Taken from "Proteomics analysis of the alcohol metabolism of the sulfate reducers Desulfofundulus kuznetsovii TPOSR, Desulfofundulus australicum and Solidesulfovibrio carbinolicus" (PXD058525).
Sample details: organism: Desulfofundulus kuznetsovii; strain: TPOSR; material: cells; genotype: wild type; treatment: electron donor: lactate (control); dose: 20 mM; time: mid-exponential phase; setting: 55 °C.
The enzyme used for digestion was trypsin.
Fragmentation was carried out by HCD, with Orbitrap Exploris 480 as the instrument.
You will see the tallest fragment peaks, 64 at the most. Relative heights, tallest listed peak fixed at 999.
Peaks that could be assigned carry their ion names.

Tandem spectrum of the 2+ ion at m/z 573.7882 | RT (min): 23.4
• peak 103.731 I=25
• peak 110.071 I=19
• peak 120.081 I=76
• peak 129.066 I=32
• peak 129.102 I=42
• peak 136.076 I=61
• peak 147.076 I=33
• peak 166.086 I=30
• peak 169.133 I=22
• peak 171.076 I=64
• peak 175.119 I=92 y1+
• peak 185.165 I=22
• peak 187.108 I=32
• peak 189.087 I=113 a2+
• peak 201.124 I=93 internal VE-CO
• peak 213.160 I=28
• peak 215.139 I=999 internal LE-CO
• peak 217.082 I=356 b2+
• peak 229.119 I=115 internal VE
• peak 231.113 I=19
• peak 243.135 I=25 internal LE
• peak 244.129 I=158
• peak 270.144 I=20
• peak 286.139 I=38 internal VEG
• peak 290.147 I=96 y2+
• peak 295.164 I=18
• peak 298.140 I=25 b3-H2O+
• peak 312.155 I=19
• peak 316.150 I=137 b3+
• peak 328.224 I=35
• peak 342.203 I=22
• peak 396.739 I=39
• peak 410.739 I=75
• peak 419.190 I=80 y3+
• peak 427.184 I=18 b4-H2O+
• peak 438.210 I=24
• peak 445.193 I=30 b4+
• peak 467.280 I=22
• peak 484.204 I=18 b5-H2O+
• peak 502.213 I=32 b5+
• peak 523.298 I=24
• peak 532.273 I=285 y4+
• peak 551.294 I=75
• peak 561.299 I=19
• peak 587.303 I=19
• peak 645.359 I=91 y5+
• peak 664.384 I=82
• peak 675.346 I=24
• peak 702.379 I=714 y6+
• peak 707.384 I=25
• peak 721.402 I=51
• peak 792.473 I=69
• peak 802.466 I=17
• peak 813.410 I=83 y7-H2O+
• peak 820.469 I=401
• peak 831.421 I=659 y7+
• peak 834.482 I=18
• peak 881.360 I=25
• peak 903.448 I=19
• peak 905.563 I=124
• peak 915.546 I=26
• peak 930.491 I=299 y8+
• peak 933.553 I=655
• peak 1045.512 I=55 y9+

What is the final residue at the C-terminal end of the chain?
Arginine, R.

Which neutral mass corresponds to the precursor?
The calculation (m/z − 1.00728) × 2 returns 1145.562 Da.

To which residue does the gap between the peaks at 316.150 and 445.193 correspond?
Peak-to-peak difference 129.043; matches glutamate (E), residue mass 129.043.

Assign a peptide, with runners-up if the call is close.
TDVEGILEDR [very strong, 99%]

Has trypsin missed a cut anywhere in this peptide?
Zero missed sites.

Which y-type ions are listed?
y1, y2, y3, y4, y5, y6, y7, y8 and y9.

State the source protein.
Acetylglutamate kinase (argB, A0A1M4X5Y0, Desulfofundulus australicus), residues 213 to 222 (not unique: other genes encoding it, 1).

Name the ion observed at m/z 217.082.
That peak, m/z 217.082, is b2+: the first 2 residues (TD), charge 1+.